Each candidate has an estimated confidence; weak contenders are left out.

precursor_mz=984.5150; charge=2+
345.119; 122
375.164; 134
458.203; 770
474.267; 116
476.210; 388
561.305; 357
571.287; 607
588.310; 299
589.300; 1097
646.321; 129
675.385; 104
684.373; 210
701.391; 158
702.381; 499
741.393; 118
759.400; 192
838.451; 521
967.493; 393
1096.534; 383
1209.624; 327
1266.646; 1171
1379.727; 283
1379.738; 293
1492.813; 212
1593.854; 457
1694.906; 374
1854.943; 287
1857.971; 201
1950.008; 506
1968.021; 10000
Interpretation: IC(cam)TTLIGLEEHLNALDR (very strong, 99%)
Calculated monoisotopic mass: 1967.0146 Da; Bonds covered: 13 of 16; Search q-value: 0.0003; Measured neutral mass: 1967.015 Da
Peaks accounted for:
345.119; 122 ?
375.164; 134 b3
458.203; 770 b4-H2O
474.267; 116 y4
476.210; 388 b4
561.305; 357 a5
571.287; 607 b5-H2O
588.310; 299 y5
589.300; 1097 b5
646.321; 129 ?
675.385; 104 ?
684.373; 210 b6-H2O
701.391; 158 y6
702.381; 499 b6
741.393; 118 b7-H2O
759.400; 192 b7
838.451; 521 y7
967.493; 393 y8
1096.534; 383 y9
1209.624; 327 y10
1266.646; 1171 y11
1379.727; 283 y12
1379.738; 293 ?
1492.813; 212 y13
1593.854; 457 y14
1694.906; 374 y15
1854.943; 287 y16
1857.971; 201 ?
1950.008; 506 ?
1968.021; 10000 parent

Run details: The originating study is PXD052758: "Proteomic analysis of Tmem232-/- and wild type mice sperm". Organism(s): Mus musculus. Experimental condition: material: sperm from caudal epididymis; time: 8 weeks old; multiplexed genotypes: Tmem232 knockout and wild type. The peptides result from digestion with trypsin. Note that the instrument was timsTOF Pro. Processing: isotope clusters collapsed and converted to charge 1; other peaks left as measured.